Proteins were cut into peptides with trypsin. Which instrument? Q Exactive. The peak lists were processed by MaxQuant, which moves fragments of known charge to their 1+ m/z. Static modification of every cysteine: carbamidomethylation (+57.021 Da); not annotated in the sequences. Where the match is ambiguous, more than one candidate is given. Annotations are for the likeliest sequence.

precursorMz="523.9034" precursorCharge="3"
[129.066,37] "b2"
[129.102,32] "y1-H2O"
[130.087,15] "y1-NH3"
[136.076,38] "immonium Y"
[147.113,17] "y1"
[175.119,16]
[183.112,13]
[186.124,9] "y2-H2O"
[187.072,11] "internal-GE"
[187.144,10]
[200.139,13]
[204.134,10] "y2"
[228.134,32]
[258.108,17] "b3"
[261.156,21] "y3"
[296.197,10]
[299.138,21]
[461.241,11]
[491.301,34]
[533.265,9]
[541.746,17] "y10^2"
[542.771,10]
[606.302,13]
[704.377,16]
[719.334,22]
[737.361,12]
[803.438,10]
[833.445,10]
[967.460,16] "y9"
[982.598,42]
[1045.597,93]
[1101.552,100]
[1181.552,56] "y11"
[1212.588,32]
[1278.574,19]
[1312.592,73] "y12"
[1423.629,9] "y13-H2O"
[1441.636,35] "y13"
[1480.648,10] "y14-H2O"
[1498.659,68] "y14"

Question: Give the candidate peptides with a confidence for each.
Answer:
  AGEMVDRGDNTYGGK, 99%